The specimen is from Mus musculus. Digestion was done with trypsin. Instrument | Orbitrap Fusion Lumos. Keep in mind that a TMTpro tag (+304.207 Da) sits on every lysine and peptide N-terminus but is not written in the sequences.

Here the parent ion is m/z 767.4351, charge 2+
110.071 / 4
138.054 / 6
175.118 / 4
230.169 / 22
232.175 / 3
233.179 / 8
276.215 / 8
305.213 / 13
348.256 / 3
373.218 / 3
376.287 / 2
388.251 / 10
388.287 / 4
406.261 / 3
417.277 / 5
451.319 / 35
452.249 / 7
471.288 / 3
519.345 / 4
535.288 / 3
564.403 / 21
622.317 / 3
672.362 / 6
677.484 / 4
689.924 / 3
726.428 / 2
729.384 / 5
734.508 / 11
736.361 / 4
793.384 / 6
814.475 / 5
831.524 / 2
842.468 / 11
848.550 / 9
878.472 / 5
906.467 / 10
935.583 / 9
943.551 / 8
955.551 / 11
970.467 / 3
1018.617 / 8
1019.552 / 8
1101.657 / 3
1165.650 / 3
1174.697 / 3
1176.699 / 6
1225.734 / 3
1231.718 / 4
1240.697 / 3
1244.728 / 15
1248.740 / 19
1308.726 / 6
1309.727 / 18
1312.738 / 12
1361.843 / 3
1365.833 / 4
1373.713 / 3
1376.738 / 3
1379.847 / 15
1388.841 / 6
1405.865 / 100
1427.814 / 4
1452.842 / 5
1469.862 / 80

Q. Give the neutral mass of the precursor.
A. Result 1532.856 Da; calc: (m/z − 1.00728) × 2.

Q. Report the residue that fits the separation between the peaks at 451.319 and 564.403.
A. The difference is 113.084, which corresponds to leucine or isoleucine (L/I), residue mass 113.084.

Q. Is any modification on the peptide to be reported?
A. Yes. To report: oxidation on M1 and oxidation on M2.

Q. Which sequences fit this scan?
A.
1. M(ox)M(ox)SNGILK | very high

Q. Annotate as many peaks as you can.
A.
intact tag 305.213
y1 451.319
b1 452.249
b2-64 535.288
y2 564.403
b3-64 622.317
y3 677.484
y4 734.508
b4-64 736.361
b5-64 793.384
y5-17 831.524
y5 848.550
b6-64 906.467
y6 935.583
b6 970.467
y7-64 1018.617
b7-64 1019.552

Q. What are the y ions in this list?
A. y1, y2, y3, y4, y5 and y6.